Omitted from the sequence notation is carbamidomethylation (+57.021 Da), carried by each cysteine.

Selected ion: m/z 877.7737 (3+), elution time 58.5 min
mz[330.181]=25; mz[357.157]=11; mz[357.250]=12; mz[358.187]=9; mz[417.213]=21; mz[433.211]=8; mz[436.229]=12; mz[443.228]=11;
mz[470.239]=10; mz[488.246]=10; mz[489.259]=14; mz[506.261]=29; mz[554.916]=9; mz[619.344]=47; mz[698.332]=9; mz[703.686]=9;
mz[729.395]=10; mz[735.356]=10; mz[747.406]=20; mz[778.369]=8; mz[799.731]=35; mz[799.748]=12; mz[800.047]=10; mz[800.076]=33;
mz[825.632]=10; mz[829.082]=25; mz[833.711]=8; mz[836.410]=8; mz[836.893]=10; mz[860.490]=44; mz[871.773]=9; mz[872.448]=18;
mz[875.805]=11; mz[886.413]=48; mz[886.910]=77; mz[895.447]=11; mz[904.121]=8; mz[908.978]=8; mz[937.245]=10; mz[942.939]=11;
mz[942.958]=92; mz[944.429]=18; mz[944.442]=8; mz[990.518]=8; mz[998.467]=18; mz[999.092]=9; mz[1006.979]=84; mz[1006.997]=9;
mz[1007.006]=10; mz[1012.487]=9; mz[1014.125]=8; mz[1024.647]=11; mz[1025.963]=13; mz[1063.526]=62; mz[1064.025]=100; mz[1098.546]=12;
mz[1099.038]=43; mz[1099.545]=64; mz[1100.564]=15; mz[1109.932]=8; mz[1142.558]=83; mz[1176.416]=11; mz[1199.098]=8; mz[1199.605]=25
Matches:
#1 FSLSALQITDSSYVSHSEDLLYR (confidence 0.90)
PTMs: none
Explained intensity: 67%
Bonds covered: 9 of 22
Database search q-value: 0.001
Protein: Phosphoenolpyruvate carboxykinase [GTP] (pckG, A0ABY6HWC6)
Position in protein: 149-171
Precursor neutral mass: 2630.299 Da
Annotated peaks: 330.181 is b_3-18, 417.213 is b_4-18, 488.246 is b_5-18, 506.261 is b_5, 619.344 is b_6, 729.395 is b_7-18, 747.406 is b_7, 778.369 is y_13^2+, 799.731 is y_21^3+, 860.490 is b_8, 871.773 is parent-18^3+, 886.413 is y_15^2+, 886.910 is y_15^2+ M+1, 895.447 is y_7, 942.958 is y_16^2+, 998.467 is y_17-17^2+, 1006.979 is y_17^2+, 1025.963 is b_19-17^2+, 1063.526 is y_18^2+, 1064.025 is y_18^2+ M+1, 1099.038 is y_19^2+, 1099.545 is y_19^2+ M+1, 1142.558 is y_20^2+, 1199.098 is y_21^2+

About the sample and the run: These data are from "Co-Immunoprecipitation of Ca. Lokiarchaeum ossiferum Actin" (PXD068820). The sample was taken from Candidatus Lokiarchaeum ossiferum. Experimental condition: material: formaldehyde-crosslinked cell lysate; treatment: anti-Lokiactin antibody pull-down; extract: immunoprecipitation, on-bead digest. Protein digestion was performed with trypsin. MS used: timsTOF HT.